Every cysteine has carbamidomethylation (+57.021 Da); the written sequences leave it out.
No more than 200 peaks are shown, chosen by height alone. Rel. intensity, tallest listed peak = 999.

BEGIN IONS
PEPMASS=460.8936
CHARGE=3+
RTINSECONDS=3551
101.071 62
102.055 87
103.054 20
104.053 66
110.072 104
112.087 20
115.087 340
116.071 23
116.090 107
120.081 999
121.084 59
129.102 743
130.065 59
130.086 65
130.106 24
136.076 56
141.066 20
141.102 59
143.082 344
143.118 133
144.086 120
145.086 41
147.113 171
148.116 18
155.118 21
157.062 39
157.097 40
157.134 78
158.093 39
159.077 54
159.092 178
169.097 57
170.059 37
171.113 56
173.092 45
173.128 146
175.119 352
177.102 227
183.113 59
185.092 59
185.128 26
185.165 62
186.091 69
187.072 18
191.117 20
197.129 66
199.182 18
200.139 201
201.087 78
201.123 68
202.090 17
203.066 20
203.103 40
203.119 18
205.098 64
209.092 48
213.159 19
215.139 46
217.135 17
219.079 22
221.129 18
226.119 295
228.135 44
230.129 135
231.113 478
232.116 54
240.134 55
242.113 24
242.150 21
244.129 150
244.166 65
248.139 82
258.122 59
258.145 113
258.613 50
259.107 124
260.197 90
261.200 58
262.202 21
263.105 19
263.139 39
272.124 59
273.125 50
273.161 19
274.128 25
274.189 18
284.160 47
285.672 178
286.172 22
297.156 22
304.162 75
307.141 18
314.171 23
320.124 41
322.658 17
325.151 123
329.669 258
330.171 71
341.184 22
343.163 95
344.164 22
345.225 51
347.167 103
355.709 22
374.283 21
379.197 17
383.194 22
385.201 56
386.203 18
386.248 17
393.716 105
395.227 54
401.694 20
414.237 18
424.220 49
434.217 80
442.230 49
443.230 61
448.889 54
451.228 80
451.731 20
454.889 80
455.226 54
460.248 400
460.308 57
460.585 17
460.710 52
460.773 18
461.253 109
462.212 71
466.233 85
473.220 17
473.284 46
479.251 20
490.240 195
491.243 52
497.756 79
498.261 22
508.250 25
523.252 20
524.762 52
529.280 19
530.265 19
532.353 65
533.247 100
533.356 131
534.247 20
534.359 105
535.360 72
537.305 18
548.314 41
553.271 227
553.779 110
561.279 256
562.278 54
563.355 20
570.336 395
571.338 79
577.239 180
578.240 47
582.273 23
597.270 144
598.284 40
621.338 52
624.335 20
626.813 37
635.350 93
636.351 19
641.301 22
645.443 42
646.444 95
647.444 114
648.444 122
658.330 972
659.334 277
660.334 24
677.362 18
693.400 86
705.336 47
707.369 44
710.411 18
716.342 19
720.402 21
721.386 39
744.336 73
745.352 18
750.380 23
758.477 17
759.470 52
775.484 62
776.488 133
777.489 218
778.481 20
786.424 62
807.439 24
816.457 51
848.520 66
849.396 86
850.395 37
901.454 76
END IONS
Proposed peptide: QFGFDKPAWER
P(correct): 0.99
Lower-ranked matches: none in contention
Mods: none | Chemical formula: C65H89N17O17 | Calculated mass: 1379.6622 Da | Error: -2.4 ppm | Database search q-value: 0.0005 | Observed mass: 1379.659 Da | Residues the ladder does not order: none
Ion assignments:
101.071 a1
102.055 Imm-E
112.087 Imm-R-17
120.081 Imm-F
121.084 Imm-F M+1
158.093 y1-17
159.092 Imm-W
175.119 y1
248.139 a2
258.122 b2-18
259.107 b2-17
304.162 y2
320.124 internal GFD
329.669 y5^2+
330.171 y5^2+ M+1
341.184 internal DKP
385.201 y6-17^2+
393.716 y6^2+
401.694 b7-18^2+
442.230 y7-18^2+
451.228 y7^2+
451.731 y7^2+ M+1
454.889 prec-18^3+
455.226 prec-18^3+ M+1
490.240 y3
491.243 y3 M+1
524.762 y8^2+
553.271 y9^2+
561.279 y4
562.278 y4 M+1
577.239 b5-18
578.240 b5-18 M+1
626.813 y10^2+
641.301 y5-17
658.330 y5
659.334 y5 M+1
660.334 y5 M+2
705.336 b6-18
786.424 y6
901.454 y7

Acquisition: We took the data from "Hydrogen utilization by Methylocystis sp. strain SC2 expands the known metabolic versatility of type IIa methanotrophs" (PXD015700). This sample is of Methylocystis hydrogenophila origin. The sample: strain: SC2; material: cells. Digestion: trypsin. Mass spectrometer used: Q Exactive.